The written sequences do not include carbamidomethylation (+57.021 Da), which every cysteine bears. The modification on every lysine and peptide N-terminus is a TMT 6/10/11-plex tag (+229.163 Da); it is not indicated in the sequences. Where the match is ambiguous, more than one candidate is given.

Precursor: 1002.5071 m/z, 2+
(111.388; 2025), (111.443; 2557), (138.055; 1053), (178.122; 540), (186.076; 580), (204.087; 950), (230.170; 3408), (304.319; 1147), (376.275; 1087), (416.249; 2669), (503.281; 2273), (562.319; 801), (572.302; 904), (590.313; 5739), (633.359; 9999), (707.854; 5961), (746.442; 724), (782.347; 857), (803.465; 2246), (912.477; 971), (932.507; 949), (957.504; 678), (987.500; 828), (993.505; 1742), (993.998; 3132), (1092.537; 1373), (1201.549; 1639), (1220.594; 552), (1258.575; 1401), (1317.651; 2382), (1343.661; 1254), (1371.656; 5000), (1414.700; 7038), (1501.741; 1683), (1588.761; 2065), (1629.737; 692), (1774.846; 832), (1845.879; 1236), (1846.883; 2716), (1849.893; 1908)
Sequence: WSSPPQCEGLPCK
Assignment confidence: 0.99
Competing matches: -
Chemical formula: C82[13C]8H140N20[15N]2O25S2; Theoretical neutral mass: 2003.0010 Da; Mass error: -0.7 ppm; Explained intensity: 78%; Bond coverage: 11 of 12; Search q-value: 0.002; Taxon: Homo sapiens; Stretches of unproven order: P11-C12
Assigned peaks: 230.17 whole tag; 376.28 y1; 416.25 b1; 503.28 b2; 562.32 a3; 572.30 b3-H2O; 590.31 b3; 633.36 y3; 707.85 y10++; 746.44 y4; 803.47 y5; 912.48 b6; 932.51 y6; 993.51 precursor-H2O++; 994.00 precursor-NH3++; 1092.54 y7; 1201.55 b8; 1220.59 y8; 1258.58 b9; 1317.65 y9; 1343.66 a10; 1371.66 b10; 1414.70 y10; 1501.74 y11; 1588.76 y12

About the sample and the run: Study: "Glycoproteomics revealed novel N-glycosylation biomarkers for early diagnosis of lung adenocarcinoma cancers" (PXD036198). Sample organism: Homo sapiens. Sample details: material: blood plasma; extract: HILIC-enriched N-glycopeptides, deglycosylated with PNGase F; mixed groups: stage I lung adenocarcinoma and healthy controls. Proteolysis was carried out with trypsin. MS2 spectra: HCD, acquired on Q Exactive HF.